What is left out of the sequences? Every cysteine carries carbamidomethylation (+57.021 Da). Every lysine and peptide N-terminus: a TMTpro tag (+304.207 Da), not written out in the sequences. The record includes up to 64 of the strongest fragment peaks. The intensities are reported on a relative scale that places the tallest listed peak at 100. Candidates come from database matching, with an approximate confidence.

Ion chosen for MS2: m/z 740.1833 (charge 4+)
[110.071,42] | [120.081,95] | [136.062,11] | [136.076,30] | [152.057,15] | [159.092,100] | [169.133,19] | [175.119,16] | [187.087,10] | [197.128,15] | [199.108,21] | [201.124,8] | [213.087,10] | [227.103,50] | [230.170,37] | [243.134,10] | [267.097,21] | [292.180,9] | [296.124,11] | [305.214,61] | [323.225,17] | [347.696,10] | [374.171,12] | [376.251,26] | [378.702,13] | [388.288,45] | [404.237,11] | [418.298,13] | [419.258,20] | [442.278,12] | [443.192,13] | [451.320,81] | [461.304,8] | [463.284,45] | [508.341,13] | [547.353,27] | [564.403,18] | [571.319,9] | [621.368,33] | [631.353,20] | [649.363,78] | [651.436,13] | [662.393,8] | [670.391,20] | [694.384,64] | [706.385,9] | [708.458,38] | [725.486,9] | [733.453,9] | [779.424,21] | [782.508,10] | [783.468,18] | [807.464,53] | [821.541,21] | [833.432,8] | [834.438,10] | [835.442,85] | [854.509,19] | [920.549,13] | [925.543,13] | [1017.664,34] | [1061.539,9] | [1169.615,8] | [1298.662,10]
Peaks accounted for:
| m/z | ion |
|---|---|
| 451.320 | y1 |
| 564.403 | y2 |
| 651.436 | y3 |
| 708.458 | y4 |
| 821.541 | y5 |
| 1017.664 | y7 |
| 725.486 | y8++ |
| 782.508 | y9++ |
| 376.251 | b1 |
| 463.284 | b2 |
| 649.363 | b3 |
| 835.442 | b4 |
| 1061.539 | b6 |
| 631.353 | b3-H2O |
| 621.368 | a3 |
| 169.133 | internal-PV-CO |
| 197.128 | internal-PV |
| 199.108 | internal-PE-CO |
| 201.124 | internal-SL |
| 227.103 | internal-PE |
| 374.171 | internal-PEF |
| 547.353 | internal-NK |
| 733.453 | internal-SVNK |
| 120.081 | imm(F) |
| 159.092 | imm(W) |
| 305.214 | cleaved tag |
Ranked matches:
- ASWWPEFSVNKPVIGSLK | 99%
PTMs: only the fixed ones
Elemental formula: C122[13C]21H220N26[15N]6O34
Precursor mass error: +1.5 ppm
Bond coverage: 13 of 17

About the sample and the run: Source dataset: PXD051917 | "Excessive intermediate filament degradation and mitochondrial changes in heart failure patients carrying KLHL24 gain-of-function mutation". The sample material stems from Homo sapiens. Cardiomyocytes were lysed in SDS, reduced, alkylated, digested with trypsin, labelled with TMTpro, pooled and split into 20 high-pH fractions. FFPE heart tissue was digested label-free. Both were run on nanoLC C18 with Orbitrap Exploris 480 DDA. Proteins were subjected to digestion with trypsin. Mass spectrometer: Orbitrap Exploris 480. Fragmentation method: HCD.